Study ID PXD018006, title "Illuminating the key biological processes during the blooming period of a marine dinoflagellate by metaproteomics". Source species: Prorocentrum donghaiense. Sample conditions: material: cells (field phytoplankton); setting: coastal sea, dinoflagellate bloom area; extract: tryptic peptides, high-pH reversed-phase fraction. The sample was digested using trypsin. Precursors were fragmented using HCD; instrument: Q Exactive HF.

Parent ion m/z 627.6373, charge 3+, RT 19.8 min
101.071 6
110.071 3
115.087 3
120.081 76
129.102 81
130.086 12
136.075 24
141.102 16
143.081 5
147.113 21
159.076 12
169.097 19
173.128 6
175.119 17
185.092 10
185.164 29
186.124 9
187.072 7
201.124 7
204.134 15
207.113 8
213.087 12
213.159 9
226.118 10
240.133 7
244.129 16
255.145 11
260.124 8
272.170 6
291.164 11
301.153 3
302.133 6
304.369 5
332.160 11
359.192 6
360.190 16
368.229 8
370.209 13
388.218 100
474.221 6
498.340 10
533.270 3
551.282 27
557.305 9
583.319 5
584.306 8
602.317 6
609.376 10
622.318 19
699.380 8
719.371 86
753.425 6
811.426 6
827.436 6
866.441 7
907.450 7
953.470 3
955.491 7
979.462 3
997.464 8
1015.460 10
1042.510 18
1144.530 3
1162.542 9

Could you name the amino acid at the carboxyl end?
Lysine, i.e. K.

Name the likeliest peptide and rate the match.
{"KTEKDPDGGSFPAYPSGK": 0.99}

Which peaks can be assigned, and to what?
147.113 -> y1; 204.134 -> y2; 291.164 -> y3; 388.218 -> y4; 551.282 -> y5; 622.318 -> y6; 719.371 -> y7; 360.190 -> y7^2+; 866.441 -> y8; 953.470 -> y9; 359.192 -> b3; 602.317 -> b5; 1015.460 -> b10; 1162.542 -> b11; 129.102 -> y1-H2O; 130.086 -> y1-NH3; 186.124 -> y2-H2O; 370.209 -> y4-H2O; 533.270 -> y5-H2O; 584.306 -> b5-H2O; 997.464 -> b10-H2O; 1144.530 -> b11-H2O; 141.102 -> internal-PA-CO; 169.097 -> internal-PA; 185.092 -> internal-PS; 213.087 -> internal-DP; 244.129 -> internal-KD; 332.160 -> internal-SFP; 474.221 -> internal-TEKD; 120.081 -> imm F; 136.075 -> imm Y